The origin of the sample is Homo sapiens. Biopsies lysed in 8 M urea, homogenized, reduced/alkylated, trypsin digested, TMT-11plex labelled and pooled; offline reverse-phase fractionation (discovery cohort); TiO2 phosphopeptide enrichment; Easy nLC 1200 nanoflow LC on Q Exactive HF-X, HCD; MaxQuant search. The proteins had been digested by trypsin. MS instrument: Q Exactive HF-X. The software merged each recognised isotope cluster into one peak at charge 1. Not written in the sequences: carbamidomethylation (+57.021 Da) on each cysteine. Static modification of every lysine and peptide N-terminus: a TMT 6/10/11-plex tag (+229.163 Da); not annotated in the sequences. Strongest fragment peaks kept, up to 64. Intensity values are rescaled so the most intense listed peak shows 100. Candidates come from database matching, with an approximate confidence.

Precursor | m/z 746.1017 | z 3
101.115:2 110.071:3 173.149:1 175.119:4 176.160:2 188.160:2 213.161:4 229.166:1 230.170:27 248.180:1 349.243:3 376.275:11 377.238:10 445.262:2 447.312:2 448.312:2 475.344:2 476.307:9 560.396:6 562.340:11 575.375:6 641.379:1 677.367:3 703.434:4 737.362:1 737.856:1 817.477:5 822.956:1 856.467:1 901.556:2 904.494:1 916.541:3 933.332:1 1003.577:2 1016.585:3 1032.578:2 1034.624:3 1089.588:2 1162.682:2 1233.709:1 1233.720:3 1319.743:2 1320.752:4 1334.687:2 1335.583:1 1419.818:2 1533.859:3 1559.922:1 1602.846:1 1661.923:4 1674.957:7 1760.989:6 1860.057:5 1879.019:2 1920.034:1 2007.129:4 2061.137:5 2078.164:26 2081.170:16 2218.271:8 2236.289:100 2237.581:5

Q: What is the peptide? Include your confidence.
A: FVVQNVSAQKDGEK, probability 99%

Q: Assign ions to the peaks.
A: y1 376.275, y3 562.340, y4 677.367, y5 1034.624, y6 1162.682, y7 1233.720, y8 1320.752, y9 1419.818, y10 1533.859, y11 1661.923, y12 1760.989, y13 1860.057, b1 377.238, b2 476.307, b3 575.375, b4 703.434, b5 817.477, b6 916.541, b7 1003.577, b10 1559.922, b11 1674.957, y11-NH3^2 822.956, a1 349.243, a2 448.312, parent 2236.289, cleaved tag 230.170

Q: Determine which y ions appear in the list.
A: y1, y3, y4, y5, y6, y7, y8, y9, y10, y11, y12 and y13.

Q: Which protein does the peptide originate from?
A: Heat shock protein 105 kDa (HSPH1, Q92598), residues 462 to 475.

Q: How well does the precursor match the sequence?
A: That is an error of 0.0 ppm, since the calculated m/z is 746.1017.